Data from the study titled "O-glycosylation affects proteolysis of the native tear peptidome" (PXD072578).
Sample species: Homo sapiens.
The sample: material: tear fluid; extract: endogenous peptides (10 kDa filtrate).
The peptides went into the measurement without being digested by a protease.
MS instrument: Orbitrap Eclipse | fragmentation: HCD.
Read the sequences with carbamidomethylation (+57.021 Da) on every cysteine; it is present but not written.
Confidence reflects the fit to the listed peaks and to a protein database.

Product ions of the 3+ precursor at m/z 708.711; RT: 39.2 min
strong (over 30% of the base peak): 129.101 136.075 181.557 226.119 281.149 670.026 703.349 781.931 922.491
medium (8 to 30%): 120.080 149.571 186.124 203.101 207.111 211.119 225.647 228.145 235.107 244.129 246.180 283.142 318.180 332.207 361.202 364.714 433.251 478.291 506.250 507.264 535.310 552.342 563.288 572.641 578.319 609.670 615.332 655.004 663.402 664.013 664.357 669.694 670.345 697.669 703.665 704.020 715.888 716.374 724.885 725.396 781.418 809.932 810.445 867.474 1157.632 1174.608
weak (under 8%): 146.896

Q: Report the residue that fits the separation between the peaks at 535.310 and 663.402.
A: The two peaks differ by 128.092; this matches lysine (K), residue mass 128.095.

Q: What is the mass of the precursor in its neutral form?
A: It is 2123.111 Da, since (m/z − 1.00728) × 3 gives that value.

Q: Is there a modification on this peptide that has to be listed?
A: Nope.

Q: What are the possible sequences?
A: ARLHGKTTYEKYLGPQYV
Posterior probability: 99%

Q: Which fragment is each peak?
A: 136.075 (imm Y); 211.119 (b2-17); 228.145 (b2); 281.149 (y2); 283.142 (int GPQ); 332.207 (b6(2+)); 433.251 (b8(2+)); 478.291 (b4); 535.310 (b5); 563.288 (y5); 663.402 (b6); 715.888 (b12-18(2+)); 716.374 (b12-17(2+)); 724.885 (b12(2+)); 781.418 (b13(2+)); 809.932 (b14(2+)); 922.491 (b16(2+))

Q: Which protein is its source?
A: Lactotransferrin (LTF, P02788), residues 670 to 687.